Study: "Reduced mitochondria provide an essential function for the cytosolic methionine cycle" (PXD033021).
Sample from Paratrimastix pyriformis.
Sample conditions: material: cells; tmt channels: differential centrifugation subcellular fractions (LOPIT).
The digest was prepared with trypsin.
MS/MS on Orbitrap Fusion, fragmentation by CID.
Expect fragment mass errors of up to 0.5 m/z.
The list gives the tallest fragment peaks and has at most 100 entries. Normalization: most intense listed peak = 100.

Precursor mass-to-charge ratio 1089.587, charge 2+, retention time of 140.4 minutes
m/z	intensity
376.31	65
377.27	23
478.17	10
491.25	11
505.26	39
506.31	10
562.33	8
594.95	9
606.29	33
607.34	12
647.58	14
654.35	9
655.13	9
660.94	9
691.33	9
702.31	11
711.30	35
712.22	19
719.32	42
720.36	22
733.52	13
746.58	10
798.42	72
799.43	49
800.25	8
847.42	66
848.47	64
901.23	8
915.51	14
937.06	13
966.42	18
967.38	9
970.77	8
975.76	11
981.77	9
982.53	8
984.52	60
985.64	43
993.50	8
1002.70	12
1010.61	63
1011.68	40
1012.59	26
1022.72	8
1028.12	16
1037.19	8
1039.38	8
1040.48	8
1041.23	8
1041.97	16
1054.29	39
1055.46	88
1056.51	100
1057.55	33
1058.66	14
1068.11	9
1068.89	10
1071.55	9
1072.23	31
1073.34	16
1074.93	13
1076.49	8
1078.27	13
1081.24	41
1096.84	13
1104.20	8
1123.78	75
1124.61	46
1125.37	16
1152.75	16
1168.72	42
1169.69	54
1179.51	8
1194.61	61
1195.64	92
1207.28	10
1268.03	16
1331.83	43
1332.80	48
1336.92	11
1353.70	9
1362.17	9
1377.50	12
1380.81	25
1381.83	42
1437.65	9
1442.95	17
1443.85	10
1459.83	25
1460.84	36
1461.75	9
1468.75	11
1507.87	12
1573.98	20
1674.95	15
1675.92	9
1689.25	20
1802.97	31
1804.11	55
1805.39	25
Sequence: (tmt)-FQTLQYIAWSGYDK(tmt)
How sure: near certain, 99%
Other contenders: none close
Modified residues: a TMT 6/10/11-plex tag on the N-terminus and a TMT 6/10/11-plex tag on K14
Chemical formula: C98[13C]8H154N20[15N]2O27
Calculated mass: 2177.1563 Da
Share of listed intensity explained: 46%
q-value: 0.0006
Protein: Uncharacterized protein (PAPYR_5575, A0ABQ8UHA3)
Residues: 300-313
Protein's organism: Paratrimastix pyriformis
Residues whose order the peaks leave open: F1-Q2
Ion assignments: y1 376.31, y2 491.25, y3 654.35, y4 711.30, y5 798.42, y6 984.52, y7 1055.46, y8 1168.72, y9 1331.83, y10 1459.83, b2 505.26, b3 606.29, b4 719.32, b5 847.42, b6 1010.61, b7 1123.78, b8 1194.61, b9 1380.81, b13 1802.97, y6-H2O 966.42, b4-NH3 702.31, b6-NH3 993.50, b11-NH3 1507.87, a4 691.33, b2 M+1 506.31, b3 M+1 607.34, y4 M+1 712.22, b4 M+1 720.36, y6-H2O M+1 967.38, y6 M+1 985.64, b6 M+1 1011.68, b7 M+1 1124.61